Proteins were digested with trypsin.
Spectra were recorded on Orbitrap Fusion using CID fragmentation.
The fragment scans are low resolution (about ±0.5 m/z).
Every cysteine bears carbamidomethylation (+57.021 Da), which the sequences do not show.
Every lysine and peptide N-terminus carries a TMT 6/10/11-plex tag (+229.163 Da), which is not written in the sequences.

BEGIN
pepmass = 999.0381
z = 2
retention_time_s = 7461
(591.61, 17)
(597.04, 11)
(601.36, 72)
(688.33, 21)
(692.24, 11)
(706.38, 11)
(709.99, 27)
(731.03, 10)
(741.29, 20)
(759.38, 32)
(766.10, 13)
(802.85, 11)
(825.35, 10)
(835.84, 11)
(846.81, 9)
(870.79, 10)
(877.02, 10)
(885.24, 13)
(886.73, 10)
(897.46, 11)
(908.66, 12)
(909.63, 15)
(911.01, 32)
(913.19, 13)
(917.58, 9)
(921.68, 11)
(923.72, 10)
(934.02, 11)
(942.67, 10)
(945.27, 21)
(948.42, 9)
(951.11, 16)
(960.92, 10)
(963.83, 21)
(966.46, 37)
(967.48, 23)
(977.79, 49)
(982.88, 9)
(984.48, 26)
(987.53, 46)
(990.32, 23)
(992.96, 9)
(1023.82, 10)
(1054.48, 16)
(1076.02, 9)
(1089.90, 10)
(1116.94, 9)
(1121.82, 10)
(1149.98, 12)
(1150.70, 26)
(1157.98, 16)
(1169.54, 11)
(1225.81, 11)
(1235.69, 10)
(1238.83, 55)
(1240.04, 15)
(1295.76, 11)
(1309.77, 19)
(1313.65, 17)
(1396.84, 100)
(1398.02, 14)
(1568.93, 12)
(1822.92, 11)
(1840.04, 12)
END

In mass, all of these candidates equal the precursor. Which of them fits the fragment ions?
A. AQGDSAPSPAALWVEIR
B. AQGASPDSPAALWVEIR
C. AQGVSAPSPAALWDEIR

A

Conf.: 99%
Ions assigned: 601.36 is b4; 688.33 is b5; 759.38 is b6; 990.32 is prec-H2O++; 1238.83 is y11; 1295.76 is b12; 1309.77 is y12; 1396.84 is y13; 1398.02 is y13 iso1; 1568.93 is y15; 1822.92 is b16